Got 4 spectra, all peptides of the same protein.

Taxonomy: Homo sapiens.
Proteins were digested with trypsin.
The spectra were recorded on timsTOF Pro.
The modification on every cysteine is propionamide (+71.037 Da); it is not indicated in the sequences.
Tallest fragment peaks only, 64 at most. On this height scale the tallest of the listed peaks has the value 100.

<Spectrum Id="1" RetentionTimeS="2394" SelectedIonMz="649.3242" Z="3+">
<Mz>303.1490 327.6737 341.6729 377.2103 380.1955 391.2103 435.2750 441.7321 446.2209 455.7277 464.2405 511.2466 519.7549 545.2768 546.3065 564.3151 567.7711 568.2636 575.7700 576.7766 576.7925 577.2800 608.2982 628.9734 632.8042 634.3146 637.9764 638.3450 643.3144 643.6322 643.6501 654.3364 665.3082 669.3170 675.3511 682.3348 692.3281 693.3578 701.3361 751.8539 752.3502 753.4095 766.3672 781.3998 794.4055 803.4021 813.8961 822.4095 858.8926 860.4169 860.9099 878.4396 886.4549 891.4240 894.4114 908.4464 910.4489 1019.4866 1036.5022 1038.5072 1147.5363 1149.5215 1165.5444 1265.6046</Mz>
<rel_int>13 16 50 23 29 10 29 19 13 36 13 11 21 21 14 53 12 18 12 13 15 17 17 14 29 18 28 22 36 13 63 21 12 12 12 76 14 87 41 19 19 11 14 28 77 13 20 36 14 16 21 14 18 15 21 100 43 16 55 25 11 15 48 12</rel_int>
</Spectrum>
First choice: CKIEHVEQNTEEFLR [very strong]
Labelled peaks: {"b2": 303.1490, "b5++": 341.6729, "IEH internal": 380.1955, "b6++": 391.2103, "y3": 435.2750, "y7-NH3++": 446.2209, "b7++": 455.7277, "b8-NH3++": 511.2466, "b8++": 519.7549, "b4": 545.2768, "y4-H2O": 546.3065, "y4": 564.3151, "b9-H2O++": 567.7711, "b9-NH3++": 568.2636, "b9++": 576.7766, "b9++ isotope": 577.2800, "y10++": 632.8042, "prec-H2O+++": 643.3144, "prec-NH3+++": 643.6501, "a5": 654.3364, "b5-NH3": 665.3082, "y5-H2O": 675.3511, "b5": 682.3348, "y11-H2O++": 692.3281, "y5": 693.3578, "y11++": 701.3361, "a6": 753.4095, "b6": 781.3998, "y6": 794.4055, "y13-NH3++": 813.8961, "y13++": 822.4095, "y14++": 886.4549, "y7-NH3": 891.4240, "y7": 908.4464, "b7": 910.4489, "y8-NH3": 1019.4866, "y8": 1036.5022, "b8": 1038.5072, "y9-H2O": 1147.5363, "y9": 1165.5444}

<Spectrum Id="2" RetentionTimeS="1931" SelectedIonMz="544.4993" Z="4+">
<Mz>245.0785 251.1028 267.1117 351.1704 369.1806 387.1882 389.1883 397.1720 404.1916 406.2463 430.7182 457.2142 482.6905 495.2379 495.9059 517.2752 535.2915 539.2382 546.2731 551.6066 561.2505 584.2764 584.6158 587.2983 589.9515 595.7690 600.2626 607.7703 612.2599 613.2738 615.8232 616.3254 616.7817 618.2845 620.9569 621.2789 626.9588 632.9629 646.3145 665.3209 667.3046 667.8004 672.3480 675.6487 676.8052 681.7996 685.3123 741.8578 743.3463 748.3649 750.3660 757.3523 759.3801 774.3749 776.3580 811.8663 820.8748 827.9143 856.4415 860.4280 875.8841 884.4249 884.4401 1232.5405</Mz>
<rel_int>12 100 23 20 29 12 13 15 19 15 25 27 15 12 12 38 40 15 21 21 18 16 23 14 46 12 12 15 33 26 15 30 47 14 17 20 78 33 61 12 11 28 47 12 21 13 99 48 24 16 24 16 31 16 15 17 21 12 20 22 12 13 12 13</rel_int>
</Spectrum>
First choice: DYEDGILHENETSHEMKK [very strong]
Labelled peaks: {"ED internal": 245.0785, "a2": 251.1028, "EMK internal": 389.1883, "y3": 406.2463, "y7++": 430.7182, "y11+++": 457.2142, "y8++": 495.2379, "y4-H2O": 517.2752, "y4": 535.2915, "y14+++": 551.6066, "y15+++": 589.9515, "y10-H2O++": 607.7703, "y10++": 616.7817, "y16+++": 632.9629, "y5": 672.3480, "y11-NH3++": 676.8052, "y11++": 685.3123, "y12++": 741.8578, "y6": 759.3801, "y7": 860.4280, "y15++": 884.4249}
Further peaks fit a co-eluting peptide: LQEKEDLQELNDR (3+, m/z 543.94): y3 404.1916, y5 646.3145, y6 774.3749, b7 856.4415

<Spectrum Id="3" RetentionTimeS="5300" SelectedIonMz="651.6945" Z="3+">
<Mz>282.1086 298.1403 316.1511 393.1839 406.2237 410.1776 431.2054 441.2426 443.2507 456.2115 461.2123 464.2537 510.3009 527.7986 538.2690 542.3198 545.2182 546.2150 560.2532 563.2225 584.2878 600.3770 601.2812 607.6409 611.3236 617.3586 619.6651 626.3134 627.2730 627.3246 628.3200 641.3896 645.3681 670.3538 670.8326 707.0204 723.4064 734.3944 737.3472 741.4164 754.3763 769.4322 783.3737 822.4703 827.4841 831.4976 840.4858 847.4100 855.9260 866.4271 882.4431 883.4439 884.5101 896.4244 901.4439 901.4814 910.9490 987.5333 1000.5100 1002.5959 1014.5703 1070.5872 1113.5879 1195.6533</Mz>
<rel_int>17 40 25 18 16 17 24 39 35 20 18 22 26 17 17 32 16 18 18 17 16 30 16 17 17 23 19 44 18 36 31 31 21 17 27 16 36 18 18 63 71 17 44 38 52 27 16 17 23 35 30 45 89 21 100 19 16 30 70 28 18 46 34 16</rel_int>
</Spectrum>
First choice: IIDTVAQVIVFQTYTNK [very strong]
Labelled peaks: {"DTV-H2O internal": 298.1403, "DTV internal": 316.1511, "b4": 443.2507, "b5": 542.3198, "y5": 626.3134, "b7-H2O": 723.4064, "y6-NH3": 737.3472, "b7": 741.4164, "y6": 754.3763, "b8-H2O": 822.4703, "b8": 840.4858, "y7": 901.4439, "y8": 1000.5100, "y9": 1113.5879}

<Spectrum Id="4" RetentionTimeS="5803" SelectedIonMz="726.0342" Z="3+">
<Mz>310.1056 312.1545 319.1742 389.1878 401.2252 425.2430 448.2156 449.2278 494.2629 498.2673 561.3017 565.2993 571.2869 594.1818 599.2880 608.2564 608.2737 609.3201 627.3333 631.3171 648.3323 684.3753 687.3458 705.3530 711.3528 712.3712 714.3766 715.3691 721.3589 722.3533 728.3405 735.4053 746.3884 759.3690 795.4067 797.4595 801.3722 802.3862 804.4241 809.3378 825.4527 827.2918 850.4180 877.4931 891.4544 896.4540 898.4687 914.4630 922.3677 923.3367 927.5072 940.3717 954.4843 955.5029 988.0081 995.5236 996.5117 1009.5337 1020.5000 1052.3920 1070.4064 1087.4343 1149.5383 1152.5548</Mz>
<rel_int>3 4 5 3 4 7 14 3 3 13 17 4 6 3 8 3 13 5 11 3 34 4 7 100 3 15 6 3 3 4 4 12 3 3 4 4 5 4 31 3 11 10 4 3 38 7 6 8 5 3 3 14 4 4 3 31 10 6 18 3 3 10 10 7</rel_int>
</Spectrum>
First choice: TTPVDLCLLEESVGSLEGSR [very strong]
Labelled peaks: {"PVD internal": 312.1545, "y3": 319.1742, "LCL internal": 401.2252, "PVDL internal": 425.2430, "y4": 448.2156, "y5": 561.3017, "PVDLC internal": 599.2880, "b6-H2O": 609.3201, "b6": 627.3333, "y6-NH3": 631.3171, "y6": 648.3323, "y7-H2O": 687.3458, "y7": 705.3530, "PVDLCL internal": 712.3712, "b7": 801.3722, "y8": 804.4241, "y9": 891.4544, "b8-H2O": 896.4540, "b8": 914.4630, "b9-H2O": 1009.5337, "y10": 1020.5000, "y11": 1149.5383}

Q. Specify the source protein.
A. Protein mono-ADP-ribosyltransferase PARP4 (PARP4, Q9UKK3).